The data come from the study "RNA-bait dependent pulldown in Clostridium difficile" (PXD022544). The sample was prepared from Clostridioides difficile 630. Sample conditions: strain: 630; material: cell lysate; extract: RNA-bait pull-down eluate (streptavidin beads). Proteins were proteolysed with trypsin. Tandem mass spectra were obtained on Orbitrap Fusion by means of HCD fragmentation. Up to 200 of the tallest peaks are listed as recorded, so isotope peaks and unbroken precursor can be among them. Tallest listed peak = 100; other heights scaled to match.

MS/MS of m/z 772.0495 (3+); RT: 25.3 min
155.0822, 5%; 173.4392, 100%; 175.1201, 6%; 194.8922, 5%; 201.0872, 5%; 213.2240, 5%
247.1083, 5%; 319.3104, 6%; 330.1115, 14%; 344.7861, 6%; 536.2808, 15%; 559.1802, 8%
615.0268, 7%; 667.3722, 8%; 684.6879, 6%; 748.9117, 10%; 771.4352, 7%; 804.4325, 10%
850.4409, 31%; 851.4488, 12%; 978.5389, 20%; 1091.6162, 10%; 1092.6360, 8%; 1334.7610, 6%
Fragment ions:
mz,ion
175.1201,y1
536.2808,y4
850.4409,y7
978.5389,y8
1091.6162,y9
667.3722,y11 2+
748.9117,y12 2+
201.0872,b2
804.4325,y13-NH3 2+
330.1115,b3-H2O
559.1802,b5-H2O
851.4488,y7 isotope
Call: EAM[+15.9949]DNIQYEIIKGEKPTYR 90%
Chemical formula: C101H160N26O34S
Theoretical neutral mass: 2313.1311 Da
Error: -1.9 ppm
Intensity explained: 47%
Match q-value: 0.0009
Protein match: Iron-dependent hydrogenase (CD630_08930, Q18A87)
Residues: 31-49
Neutral mass: 2313.127 Da